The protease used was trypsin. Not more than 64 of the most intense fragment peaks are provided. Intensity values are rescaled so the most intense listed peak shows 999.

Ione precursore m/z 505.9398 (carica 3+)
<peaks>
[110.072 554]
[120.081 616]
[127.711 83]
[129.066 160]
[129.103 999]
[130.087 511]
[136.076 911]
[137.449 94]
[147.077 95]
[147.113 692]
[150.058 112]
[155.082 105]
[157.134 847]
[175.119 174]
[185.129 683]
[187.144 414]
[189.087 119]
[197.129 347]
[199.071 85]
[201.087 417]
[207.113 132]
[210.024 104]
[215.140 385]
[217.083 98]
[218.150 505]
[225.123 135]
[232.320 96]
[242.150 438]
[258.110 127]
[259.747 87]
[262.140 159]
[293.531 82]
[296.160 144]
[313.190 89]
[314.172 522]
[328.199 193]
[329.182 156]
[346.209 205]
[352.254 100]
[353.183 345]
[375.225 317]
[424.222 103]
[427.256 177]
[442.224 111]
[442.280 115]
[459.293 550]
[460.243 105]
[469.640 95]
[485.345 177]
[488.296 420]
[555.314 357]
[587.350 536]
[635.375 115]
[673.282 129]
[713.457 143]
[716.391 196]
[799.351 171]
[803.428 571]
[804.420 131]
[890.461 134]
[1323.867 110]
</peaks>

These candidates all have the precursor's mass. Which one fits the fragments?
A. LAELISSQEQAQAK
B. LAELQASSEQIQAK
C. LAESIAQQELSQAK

It is B, LAELQASSEQIQAK.

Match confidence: 0.99
Fragment assignments: 129.103 y1-H2O, 157.134 a2, 147.113 y1, 185.129 b2, 803.428 y7, 459.293 y4, 587.350 y5, 314.172 b3, 130.087 y1-NH3, 218.150 y2, 242.150 internal LQ, 201.087 internal AE, 555.314 b5, 346.209 y3, 716.391 y6, 328.199 y3-H2O, 427.256 b4, 329.182 y3-NH3, 296.160 b3-H2O, 890.461 y8, 258.110 internal EQ, 189.087 internal SE-CO, 217.083 internal SE, 313.190 internal LQA, 199.071 internal SE-H2O